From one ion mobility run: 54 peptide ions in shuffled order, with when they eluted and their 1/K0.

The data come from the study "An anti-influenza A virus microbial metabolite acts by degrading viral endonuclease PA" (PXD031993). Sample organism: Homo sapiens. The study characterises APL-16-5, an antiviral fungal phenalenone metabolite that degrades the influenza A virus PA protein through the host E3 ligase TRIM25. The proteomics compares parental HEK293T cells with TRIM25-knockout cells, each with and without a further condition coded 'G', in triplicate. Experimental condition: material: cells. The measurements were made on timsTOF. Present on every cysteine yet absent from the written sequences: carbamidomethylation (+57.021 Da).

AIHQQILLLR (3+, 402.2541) RT 41.1 min; 1/K0 = 0.781
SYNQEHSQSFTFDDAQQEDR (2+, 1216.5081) RT 29.1 min; 1/K0 = 1.227
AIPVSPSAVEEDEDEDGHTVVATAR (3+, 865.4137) RT 43.0 min; 1/K0 = 1.018
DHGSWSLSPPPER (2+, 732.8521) RT 34.7 min; 1/K0 = 1.007
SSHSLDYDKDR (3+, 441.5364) RT 7.4 min; 1/K0 = 0.775
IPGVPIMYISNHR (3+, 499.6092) RT 56.5 min; 1/K0 = 0.822
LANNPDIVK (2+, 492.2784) RT 18.8 min; 1/K0 = 0.830
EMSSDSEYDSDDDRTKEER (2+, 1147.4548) RT 8.1 min; 1/K0 = 1.183
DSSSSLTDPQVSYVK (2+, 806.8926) RT 37.0 min; 1/K0 = 1.043
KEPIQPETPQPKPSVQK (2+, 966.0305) RT 14.6 min; 1/K0 = 1.147
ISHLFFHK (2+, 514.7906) RT 22.3 min; 1/K0 = 0.861
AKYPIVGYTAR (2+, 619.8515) RT 28.2 min; 1/K0 = 0.960
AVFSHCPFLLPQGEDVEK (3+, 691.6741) RT 56.9 min; 1/K0 = 0.880
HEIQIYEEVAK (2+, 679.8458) RT 31.7 min; 1/K0 = 0.952
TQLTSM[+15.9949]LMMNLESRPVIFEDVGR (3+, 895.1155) RT 79.6 min; 1/K0 = 0.994
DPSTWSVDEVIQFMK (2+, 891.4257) RT 87.7 min; 1/K0 = 1.106
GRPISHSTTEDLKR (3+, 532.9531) RT 7.3 min; 1/K0 = 0.860
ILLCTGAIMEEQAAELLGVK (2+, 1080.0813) RT 87.8 min; 1/K0 = 1.267
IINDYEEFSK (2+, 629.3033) RT 34.8 min; 1/K0 = 0.936
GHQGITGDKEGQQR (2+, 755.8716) RT 6.5 min; 1/K0 = 1.047
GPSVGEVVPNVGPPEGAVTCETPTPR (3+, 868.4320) RT 55.0 min; 1/K0 = 0.993
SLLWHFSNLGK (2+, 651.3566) RT 57.8 min; 1/K0 = 0.983
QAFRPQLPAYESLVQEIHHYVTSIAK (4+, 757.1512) RT 83.7 min; 1/K0 = 0.962
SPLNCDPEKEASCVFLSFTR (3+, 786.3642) RT 75.3 min; 1/K0 = 0.919
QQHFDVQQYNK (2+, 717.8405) RT 16.6 min; 1/K0 = 0.992
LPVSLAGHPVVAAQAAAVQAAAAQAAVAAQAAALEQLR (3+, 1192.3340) RT 88.5 min; 1/K0 = 1.185
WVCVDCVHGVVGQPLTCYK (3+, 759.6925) RT 55.0 min; 1/K0 = 0.952
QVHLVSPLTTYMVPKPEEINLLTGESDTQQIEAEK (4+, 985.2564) RT 77.7 min; 1/K0 = 0.977
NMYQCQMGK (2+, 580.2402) RT 14.4 min; 1/K0 = 0.895
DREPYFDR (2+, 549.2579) RT 18.1 min; 1/K0 = 0.867
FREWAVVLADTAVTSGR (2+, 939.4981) RT 65.6 min; 1/K0 = 1.160
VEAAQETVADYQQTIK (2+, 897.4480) RT 36.5 min; 1/K0 = 1.106
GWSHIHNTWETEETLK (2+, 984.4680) RT 33.2 min; 1/K0 = 1.152
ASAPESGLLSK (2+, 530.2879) RT 24.0 min; 1/K0 = 0.874
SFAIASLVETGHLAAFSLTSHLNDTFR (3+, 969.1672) RT 86.3 min; 1/K0 = 1.202
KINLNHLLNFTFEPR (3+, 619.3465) RT 66.9 min; 1/K0 = 0.835
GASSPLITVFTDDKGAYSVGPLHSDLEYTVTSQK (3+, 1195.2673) RT 75.3 min; 1/K0 = 1.220
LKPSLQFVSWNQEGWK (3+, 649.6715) RT 63.7 min; 1/K0 = 0.861
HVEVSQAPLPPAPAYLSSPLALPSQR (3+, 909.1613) RT 70.7 min; 1/K0 = 0.980
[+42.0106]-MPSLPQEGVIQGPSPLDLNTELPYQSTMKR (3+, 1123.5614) RT 80.3 min; 1/K0 = 1.209
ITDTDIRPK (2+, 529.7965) RT 11.8 min; 1/K0 = 0.891
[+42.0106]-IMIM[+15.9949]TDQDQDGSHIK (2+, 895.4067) RT 14.9 min; 1/K0 = 1.110
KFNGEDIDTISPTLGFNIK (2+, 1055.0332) RT 69.9 min; 1/K0 = 1.219
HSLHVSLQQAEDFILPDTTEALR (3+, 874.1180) RT 71.3 min; 1/K0 = 0.966
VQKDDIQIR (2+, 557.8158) RT 13.2 min; 1/K0 = 0.912
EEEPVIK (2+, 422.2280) RT 7.8 min; 1/K0 = 0.802
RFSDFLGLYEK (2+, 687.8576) RT 59.2 min; 1/K0 = 0.997
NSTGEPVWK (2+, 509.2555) RT 21.0 min; 1/K0 = 0.838
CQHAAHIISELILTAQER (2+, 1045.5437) RT 59.0 min; 1/K0 = 1.225
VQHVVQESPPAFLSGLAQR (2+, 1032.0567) RT 58.2 min; 1/K0 = 1.241
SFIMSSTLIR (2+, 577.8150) RT 58.3 min; 1/K0 = 0.905
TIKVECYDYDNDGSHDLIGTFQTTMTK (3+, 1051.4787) RT 58.7 min; 1/K0 = 1.097
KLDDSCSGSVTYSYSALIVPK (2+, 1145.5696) RT 56.0 min; 1/K0 = 1.271
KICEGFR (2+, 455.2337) RT 10.5 min; 1/K0 = 0.801